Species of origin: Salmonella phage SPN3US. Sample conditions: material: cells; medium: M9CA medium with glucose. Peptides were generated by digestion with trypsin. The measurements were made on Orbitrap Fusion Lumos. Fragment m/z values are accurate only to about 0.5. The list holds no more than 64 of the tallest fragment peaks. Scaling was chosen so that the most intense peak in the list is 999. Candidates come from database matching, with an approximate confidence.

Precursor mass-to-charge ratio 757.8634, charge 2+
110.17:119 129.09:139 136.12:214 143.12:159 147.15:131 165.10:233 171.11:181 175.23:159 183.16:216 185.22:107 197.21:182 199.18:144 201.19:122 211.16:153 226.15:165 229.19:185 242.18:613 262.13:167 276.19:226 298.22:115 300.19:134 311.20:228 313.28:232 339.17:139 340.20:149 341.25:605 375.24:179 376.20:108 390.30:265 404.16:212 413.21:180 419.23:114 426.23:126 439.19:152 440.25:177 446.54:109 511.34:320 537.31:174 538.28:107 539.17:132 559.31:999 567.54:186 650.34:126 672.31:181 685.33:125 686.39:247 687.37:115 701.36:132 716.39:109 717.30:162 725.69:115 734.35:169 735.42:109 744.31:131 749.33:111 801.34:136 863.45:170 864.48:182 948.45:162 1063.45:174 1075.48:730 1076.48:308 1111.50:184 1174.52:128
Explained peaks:
147.15 → y1
262.13 → y2
375.24 → y3
559.31 → y5
672.31 → y6
801.34 → y7
948.45 → y8
1111.50 → y9
276.19 → b2
404.16 → b3
129.09 → y1-18
539.17 → a4
686.39 → a5
136.12 → imm. Y
Candidate: M[Oxidation]QQYFEIPSLDK, confident
Modifications: oxidation on M1
Formula: C68H103N15O22S
Calculated monoisotopic mass: 1513.7123 Da
Error: -0.0 ppm
Explained intensity: 26%
Bonds covered: 9 of 11
Protein match: Uncharacterized protein (SPN3US_0061, G5DEF4)
Measured neutral mass: 1513.712 Da
Stretches of unproven order: M1-Q2, P8-S9